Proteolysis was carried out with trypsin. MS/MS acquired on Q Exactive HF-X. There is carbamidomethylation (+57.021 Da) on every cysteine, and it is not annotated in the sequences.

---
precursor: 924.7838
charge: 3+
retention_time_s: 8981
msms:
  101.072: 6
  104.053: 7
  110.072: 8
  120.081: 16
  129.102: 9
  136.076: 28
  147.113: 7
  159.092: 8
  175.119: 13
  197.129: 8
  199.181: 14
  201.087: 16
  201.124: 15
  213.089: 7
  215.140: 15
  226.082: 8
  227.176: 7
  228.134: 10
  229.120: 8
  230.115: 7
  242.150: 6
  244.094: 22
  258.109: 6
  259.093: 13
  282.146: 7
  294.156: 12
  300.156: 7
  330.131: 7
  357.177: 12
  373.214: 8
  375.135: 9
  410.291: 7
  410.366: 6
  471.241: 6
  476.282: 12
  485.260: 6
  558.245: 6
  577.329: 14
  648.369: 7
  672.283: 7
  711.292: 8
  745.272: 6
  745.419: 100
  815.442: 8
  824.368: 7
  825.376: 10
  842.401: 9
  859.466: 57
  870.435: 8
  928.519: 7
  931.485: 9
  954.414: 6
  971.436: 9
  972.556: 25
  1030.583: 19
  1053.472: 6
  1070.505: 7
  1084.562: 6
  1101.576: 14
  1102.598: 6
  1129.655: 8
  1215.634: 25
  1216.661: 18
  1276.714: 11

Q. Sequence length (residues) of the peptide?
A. The peptide is 25 residues long.

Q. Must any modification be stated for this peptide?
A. No, none to report.

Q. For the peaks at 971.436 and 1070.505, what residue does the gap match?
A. Gap 99.069: valine (V), residue mass 99.068.

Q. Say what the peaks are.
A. 175.119 y1+, 476.282 y4+, 577.329 y5+, 648.369 y6+, 745.419 y7+, 373.214 y7++, 859.466 y8+, 972.556 y9+, 1101.576 y10+, 1215.634 y11+, 229.120 b2+, 300.156 b3+, 558.245 b5+, 672.283 b6+, 842.401 b8+, 971.436 b9+, 1070.505 b10+, 1084.562 y10-NH3+, 282.146 b3-H2O+, 711.292 b7-H2O+, 824.368 b8-H2O+, 825.376 b8-NH3+, 954.414 b9-NH3+, 1053.472 b10-NH3+, 201.124 a2+, 197.129 TL-H2O internal, 201.087 AE internal, 215.140 TL internal, 226.082 EN-H2O internal, 228.134 LN internal, 242.150 QL internal, 244.094 EN internal, 259.093 EE internal, 330.131 AEE internal, 357.177 DQL internal, 375.135 MDQ internal, 101.072 immonium Q, 104.053 immonium M

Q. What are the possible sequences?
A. EVAEENGLEVMDQLNELNPATSTLR [99%]

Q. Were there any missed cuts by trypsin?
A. None.